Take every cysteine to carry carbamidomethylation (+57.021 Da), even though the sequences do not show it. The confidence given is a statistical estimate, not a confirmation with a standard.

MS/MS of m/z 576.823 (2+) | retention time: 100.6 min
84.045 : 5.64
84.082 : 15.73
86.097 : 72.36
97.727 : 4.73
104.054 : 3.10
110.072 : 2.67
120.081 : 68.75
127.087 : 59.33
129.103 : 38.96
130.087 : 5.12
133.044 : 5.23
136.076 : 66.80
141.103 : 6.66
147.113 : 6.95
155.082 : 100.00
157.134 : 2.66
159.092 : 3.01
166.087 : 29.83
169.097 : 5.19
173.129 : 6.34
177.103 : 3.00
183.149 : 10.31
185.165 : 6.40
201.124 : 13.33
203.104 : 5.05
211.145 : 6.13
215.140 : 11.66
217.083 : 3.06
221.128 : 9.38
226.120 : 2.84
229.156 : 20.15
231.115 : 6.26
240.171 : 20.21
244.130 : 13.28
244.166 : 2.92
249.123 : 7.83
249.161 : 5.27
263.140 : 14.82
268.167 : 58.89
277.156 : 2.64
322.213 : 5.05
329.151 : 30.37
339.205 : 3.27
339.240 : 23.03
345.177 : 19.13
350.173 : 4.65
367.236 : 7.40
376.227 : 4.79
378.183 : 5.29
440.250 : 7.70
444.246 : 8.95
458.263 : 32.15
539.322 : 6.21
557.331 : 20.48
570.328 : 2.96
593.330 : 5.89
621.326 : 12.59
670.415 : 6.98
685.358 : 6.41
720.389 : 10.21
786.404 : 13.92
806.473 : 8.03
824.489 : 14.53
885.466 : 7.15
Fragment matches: imm. K-NH3 = 84.082, imm. L/I = 86.097, imm. F = 120.081, a(2) = 127.087, imm. Y = 136.076, b(2) = 155.082, y(1) = 166.087, int. VT-CO = 173.129, int. PL-CO = 183.149, int. VT = 201.124, int. PL = 211.145, int. TD = 217.083, a(3) = 240.171, int. DK = 244.130, int. IY-CO = 249.161, b(3) = 268.167, int. IY = 277.156, y(2) = 329.151, a(4) = 339.240, int. TDK = 345.177, b(4) = 367.236, int. VTDK = 444.246, int. TDKI = 458.263, y(4) = 570.328, y(5) = 685.358, y(6) = 786.404, b(8)-H2O = 806.473, b(8) = 824.489, y(7) = 885.466
Possible sequences:
* GPLVTDKIYF	99%
Molecular formula: C56H85N11O15; Explained intensity: 73%; Bond coverage: 7 of 9; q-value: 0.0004; Peptide ends: one end was not made by the enzyme; Stretches of unproven order: G1-P2, K7-I8

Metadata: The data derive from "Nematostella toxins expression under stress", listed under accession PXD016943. The analysed material came from Nematostella vectensis. Enzyme used for proteolysis: trypsin. Fragmentation: HCD; instrument: Q Exactive.